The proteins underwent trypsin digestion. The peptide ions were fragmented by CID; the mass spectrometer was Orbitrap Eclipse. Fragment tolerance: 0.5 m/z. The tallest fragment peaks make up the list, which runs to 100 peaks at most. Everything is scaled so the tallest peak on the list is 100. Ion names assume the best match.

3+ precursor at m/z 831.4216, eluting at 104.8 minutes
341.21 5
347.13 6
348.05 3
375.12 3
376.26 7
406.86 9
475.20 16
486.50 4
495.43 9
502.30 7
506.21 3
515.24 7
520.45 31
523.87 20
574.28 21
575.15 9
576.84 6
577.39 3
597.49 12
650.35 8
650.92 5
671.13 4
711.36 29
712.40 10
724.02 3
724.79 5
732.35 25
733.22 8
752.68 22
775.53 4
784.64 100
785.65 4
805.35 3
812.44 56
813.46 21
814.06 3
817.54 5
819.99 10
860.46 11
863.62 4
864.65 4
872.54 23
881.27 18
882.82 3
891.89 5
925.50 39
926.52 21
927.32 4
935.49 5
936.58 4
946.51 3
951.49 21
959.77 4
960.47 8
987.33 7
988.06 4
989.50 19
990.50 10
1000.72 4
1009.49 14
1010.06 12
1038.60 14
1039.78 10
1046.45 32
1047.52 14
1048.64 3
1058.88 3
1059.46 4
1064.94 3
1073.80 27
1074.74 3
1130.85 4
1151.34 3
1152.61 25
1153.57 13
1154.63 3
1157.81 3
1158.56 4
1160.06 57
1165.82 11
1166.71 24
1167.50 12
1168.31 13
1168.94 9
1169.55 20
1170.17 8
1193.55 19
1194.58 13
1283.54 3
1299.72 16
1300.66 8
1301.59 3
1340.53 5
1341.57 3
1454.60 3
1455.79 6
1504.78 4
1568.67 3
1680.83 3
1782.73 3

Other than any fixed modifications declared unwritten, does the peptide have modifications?
Yes: a TMTpro tag on the N-terminus.

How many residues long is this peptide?
A total of 20 residues.

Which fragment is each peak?
ion	m/z
y3 +GDR	347.13
y4 +Q	475.20
y5 +V	574.28
y6 +H	711.36
y7 +T	812.44
y7++	406.86
y8 +L	925.50
y9 +L	1038.60
y10 +N	1152.61
y10++	576.84
y11 +F	1299.72
y11++	650.35
y12++ +F	724.02
y13++ +G	752.68
y15++ +QE	881.27
b1 +[TMTpro]-A	376.26
b3 +GS	520.45
b5 +PD	732.35
b6 +Q	860.46
b7 +E	989.50
b7++	495.43
b8 +G	1046.45
b8++	523.87
b9 +F	1193.55
b9++	597.49
b10 +F	1340.53
b11 +N	1454.60
b12++ +L	784.64
b13 +L	1680.83
b15++ +TH	960.47
b16++ +V	1009.49
b17++ +Q	1073.80
b19++ +GD	1160.06
b3-H2O	502.30
b12-H2O++	775.53
y5 iso1	575.15
y6 iso1	712.40
b5 iso1	733.22
y7 iso1	813.46
y8 iso1	926.52
b7 iso1	990.50
y9 iso1	1039.78
b8 iso1	1047.52
y10 iso1	1153.57
b9 iso1	1194.58
y11 iso1	1300.66
b10 iso1	1341.57

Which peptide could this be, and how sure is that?
[TMTpro]-AGSPDQEGFFNLLTHVQGDR (confidence 99%)